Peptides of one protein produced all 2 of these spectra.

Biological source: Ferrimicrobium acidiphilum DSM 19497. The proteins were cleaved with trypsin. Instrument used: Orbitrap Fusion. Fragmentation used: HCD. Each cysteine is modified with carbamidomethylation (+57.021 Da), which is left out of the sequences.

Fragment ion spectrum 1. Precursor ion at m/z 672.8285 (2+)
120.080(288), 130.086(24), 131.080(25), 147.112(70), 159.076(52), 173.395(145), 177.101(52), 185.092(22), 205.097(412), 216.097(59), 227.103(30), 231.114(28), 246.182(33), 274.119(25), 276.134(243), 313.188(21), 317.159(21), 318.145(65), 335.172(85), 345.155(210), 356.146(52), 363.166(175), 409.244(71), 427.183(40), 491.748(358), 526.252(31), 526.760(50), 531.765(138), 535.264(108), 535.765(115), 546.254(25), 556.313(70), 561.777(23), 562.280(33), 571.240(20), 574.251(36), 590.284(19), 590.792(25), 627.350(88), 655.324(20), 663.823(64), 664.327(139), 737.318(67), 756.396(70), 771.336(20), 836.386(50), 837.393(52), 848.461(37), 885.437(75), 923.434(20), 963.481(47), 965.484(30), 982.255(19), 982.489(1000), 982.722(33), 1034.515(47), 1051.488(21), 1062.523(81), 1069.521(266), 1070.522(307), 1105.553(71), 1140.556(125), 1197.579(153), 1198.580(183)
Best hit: FGASPEEAFYVK
Posterior probability: 99%
Assigned peaks:
120.080(288) immonium F, 130.086(24) y1-NH3, 131.080(25) AS-CO internal, 147.112(70) y1, 159.076(52) AS internal, 173.395(145) ?, 177.101(52) a2, 185.092(22) SP internal, 205.097(412) b2, 216.097(59) GAS internal, 227.103(30) PE internal, 231.114(28) ?, 246.182(33) y2, 274.119(25) ?, 276.134(243) b3, 313.188(21) ?, 317.159(21) ?, 318.145(65) ?, 335.172(85) a4, 345.155(210) b4-H2O, 356.146(52) PEE internal, 363.166(175) b4, 409.244(71) y3, 427.183(40) PEEA internal, 491.748(358) y8 2+, 526.252(31) ?, 526.760(50) ?, 531.765(138) ?, 535.264(108) y9 2+, 535.765(115) y9 2+ 13C, 546.254(25) ?, 556.313(70) y4, 561.777(23) y10-H2O 2+, 562.280(33) ?, 571.240(20) ?, 574.251(36) PEEAF internal, 590.284(19) y11-H2O 2+, 590.792(25) ?, 627.350(88) y5, 655.324(20) ?, 663.823(64) precursor-H2O 2+, 664.327(139) ?, 737.318(67) PEEAFY internal, 756.396(70) y6, 771.336(20) b8-H2O, 836.386(50) ?, 837.393(52) ?, 848.461(37) ?, 885.437(75) y7, 923.434(20) ?, 963.481(47) ?, 965.484(30) ?, 982.255(19) ?, 982.489(1000) y8, 982.722(33) ?, 1034.515(47) ?, 1051.488(21) ?, 1062.523(81) ?, 1069.521(266) y9, 1070.522(307) y9 13C, 1105.553(71) ?, 1140.556(125) y10, 1197.579(153) y11, 1198.580(183) y11 13C

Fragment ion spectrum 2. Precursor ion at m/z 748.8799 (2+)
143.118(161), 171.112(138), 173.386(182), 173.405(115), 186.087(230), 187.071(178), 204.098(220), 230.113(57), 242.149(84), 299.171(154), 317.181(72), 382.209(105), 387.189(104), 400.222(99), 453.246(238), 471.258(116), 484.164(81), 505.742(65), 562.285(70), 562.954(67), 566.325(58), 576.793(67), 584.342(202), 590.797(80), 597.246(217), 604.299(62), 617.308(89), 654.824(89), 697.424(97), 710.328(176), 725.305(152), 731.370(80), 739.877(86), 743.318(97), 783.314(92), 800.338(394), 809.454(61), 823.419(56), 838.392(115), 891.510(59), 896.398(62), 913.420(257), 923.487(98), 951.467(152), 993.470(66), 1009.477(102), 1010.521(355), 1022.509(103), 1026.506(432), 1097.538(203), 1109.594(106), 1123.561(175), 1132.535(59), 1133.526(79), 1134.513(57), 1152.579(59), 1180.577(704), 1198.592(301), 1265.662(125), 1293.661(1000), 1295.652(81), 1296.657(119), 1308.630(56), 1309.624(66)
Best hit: AVQTALIGHCELQG
Posterior probability: 99%
Assigned peaks:
143.118(161) a2, 171.112(138) b2, 173.386(182) ?, 173.405(115) ?, 186.087(230) y2-H2O, 187.071(178) y2-NH3, 204.098(220) y2, 230.113(57) QT internal, 242.149(84) LQ internal, 299.171(154) b3, 317.181(72) y3, 382.209(105) b4-H2O, 387.189(104) ?, 400.222(99) b4, 453.246(238) b5-H2O, 471.258(116) b5, 484.164(81) GHCE internal, 505.742(65) ?, 562.285(70) ?, 562.954(67) ?, 566.325(58) b6-H2O, 576.793(67) ?, 584.342(202) b6, 590.797(80) b11 2+, 597.246(217) ?, 604.299(62) ?, 617.308(89) ?, 654.824(89) y12-H2O 2+, 697.424(97) b7, 710.328(176) ?, 725.305(152) y6-H2O, 731.370(80) ?, 739.877(86) precursor-H2O 2+, 743.318(97) y6, 783.314(92) y7-NH3, 800.338(394) y7, 809.454(61) ?, 823.419(56) ?, 838.392(115) ?, 891.510(59) b9, 896.398(62) y8-NH3, 913.420(257) y8, 923.487(98) ?, 951.467(152) ?, 993.470(66) ?, 1009.477(102) y9-NH3, 1010.521(355) ?, 1022.509(103) ?, 1026.506(432) y9, 1097.538(203) y10, 1109.594(106) ?, 1123.561(175) ?, 1132.535(59) ?, 1133.526(79) ?, 1134.513(57) ?, 1152.579(59) a11, 1180.577(704) b11, 1198.592(301) y11, 1265.662(125) a12, 1293.661(1000) b12, 1295.652(81) ?, 1296.657(119) ?, 1308.630(56) y12-H2O, 1309.624(66) y12-NH3

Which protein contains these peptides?
Phage tail sheath protein (FEAC_28460, A0A0D8FR14).

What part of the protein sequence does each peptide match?
AVQTALIGHCELQG (269-282), FGASPEEAFYVK (467-478).

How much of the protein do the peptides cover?
5% (26 of 521 residues).